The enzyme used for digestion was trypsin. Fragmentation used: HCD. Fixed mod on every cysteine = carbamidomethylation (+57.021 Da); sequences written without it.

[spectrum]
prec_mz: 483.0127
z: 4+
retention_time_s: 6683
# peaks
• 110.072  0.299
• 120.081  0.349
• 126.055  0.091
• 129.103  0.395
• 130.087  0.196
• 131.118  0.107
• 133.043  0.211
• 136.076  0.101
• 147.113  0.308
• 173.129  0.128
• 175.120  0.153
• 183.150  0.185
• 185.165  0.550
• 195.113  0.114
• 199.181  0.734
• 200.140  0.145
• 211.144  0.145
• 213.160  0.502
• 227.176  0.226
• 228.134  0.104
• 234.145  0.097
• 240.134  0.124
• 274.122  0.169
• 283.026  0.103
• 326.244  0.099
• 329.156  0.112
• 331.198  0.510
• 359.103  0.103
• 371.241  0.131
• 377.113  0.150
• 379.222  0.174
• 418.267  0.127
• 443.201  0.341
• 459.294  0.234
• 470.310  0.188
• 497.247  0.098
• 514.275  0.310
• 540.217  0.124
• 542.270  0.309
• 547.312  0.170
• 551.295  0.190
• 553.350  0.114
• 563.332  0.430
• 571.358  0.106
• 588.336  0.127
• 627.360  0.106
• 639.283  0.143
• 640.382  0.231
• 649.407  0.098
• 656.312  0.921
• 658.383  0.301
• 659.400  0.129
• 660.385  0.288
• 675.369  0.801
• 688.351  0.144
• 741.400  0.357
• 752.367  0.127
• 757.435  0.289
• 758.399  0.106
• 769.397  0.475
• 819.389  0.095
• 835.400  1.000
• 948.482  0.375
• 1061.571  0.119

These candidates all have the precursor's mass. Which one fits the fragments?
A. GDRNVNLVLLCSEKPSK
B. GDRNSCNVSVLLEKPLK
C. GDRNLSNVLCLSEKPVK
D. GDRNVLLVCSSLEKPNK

A, peptide GDRNVNLVLLCSEKPSK.

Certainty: 0.99
Marked peaks: 147.113 (y1); 234.145 (y2); 331.198 (y3); 459.294 (y4); 588.336 (y5); 675.369 (y6); 835.400 (y7); 948.482 (y8); 1061.571 (y9); 329.156 (b3); 443.201 (b4); 542.270 (b5); 656.312 (b6); 769.397 (b7); 129.103 (y1-H2O); 130.087 (y1-NH3); 639.283 (b6-NH3); 752.367 (b7-NH3); 514.275 (a5); 741.400 (a7); 326.244 (int(LVL)); 359.103 (int(CSE-H2O)); 377.113 (int(CSE)); 133.043 (immonium C(cam))